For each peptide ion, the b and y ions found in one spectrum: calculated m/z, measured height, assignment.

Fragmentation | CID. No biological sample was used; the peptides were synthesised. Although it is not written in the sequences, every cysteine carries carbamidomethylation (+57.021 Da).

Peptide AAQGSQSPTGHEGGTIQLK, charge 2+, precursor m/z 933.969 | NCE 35
260.20 1 y2+
271.14 1 b3+
328.16 1 b4+
388.26 6 y3+
415.19 3 b5+
501.34 5 y4+
520.28 1 y10++
543.25 4 b6+
576.26 1 b12++
602.39 4 y5+
619.33 4 y12++
630.28 8 b7+
633.28 1 b14++
659.41 6 y6+
662.85 4 y13++
683.80 2 b15++
716.43 33 y7+
726.88 2 y14++
727.34 2 b8+
740.34 3 b16++
770.39 15 y15++
798.90 42 y16++
804.37 10 b17++
828.38 6 b9+
845.47 35 y8+
860.92 16 b18++
862.93 15 y17++
885.41 4 b10+
898.45 11 y18++
982.53 16 y9+
1022.47 21 b11+
1039.55 21 y10+
1140.60 7 y11+
1151.51 28 b12+
1208.53 7 b13+
1237.65 100 y12+
1265.55 4 b14+
1324.69 51 y13+
1366.60 7 b15+
1452.74 4 y14+
1479.68 16 b16+
1539.78 4 y15+
1596.80 6 y16+
1607.74 10 b17+
1720.82 4 b18+

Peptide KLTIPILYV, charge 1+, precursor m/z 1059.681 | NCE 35
343.23 1 b3+
394.23 3 y3+
456.32 11 b4+
507.32 1 y4+
553.37 2 b5+
604.37 57 y5+
666.45 18 b6+
717.45 8 y6+
779.54 55 b7+
818.50 2 y7+
931.59 3 y8+
942.60 100 b8+

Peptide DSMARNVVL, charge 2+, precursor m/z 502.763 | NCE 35
203.07 1 b2+
231.17 10 y2+
281.13 1 b5++
330.24 1 y3+
334.11 1 b3+
336.21 1 y6++
338.15 1 b6++
387.68 20 b7++
401.73 6 y7++
405.14 3 b4+
437.22 100 b8++
444.28 4 y4+
445.25 7 y8++
561.24 2 b5+
600.38 2 y5+
671.42 4 y6+
675.29 1 b6+
774.36 29 b7+
802.46 2 y7+
873.42 25 b8+
889.49 1 y8+